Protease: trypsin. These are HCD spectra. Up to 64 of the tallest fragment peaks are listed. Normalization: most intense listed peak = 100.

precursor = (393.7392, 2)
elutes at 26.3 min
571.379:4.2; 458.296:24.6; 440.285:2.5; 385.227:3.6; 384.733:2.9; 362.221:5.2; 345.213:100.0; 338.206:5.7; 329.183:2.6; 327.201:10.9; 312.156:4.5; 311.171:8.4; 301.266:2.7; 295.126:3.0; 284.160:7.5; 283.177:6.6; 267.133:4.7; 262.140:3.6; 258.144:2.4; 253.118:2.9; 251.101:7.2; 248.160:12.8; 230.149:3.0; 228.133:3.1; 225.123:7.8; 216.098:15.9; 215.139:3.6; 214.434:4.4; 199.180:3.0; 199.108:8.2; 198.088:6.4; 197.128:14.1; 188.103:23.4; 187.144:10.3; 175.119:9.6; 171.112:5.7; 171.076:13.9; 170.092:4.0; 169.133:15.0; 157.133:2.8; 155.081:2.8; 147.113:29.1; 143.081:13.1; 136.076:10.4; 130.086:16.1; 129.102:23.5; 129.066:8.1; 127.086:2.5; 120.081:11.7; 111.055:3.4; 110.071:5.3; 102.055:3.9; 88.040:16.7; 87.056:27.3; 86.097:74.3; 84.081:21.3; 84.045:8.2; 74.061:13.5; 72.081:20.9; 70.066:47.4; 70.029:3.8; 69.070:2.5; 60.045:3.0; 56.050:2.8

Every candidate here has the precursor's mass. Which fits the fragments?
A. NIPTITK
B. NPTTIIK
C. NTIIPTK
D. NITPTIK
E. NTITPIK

(C)
Matched fragment ions of the b and y series: 3 for A, 1 for B, 7 for C, 4 for D and 5 for E.

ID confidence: very high
Fragment matches:
mz,ion
70.07,Imm-P
74.06,Imm-T
84.08,Imm-K-17
86.10,Imm-L/I
87.06,a1
129.10,y1-18
130.09,y1-17
147.11,y1
171.11,int(PT-28)
187.14,int(TI-28)
188.10,a2
197.13,int(TI-18)
198.09,b2-18
199.11,int(PT)
215.14,int(TI)
216.10,b2
230.15,y2-18
248.16,y2
311.17,b3-18
312.16,b3-17
327.20,y3-18
329.18,b3
345.21,y3
384.73,precursor-18(2+)
385.23,precursor-17(2+)
440.29,y4-18
458.30,y4
571.38,y5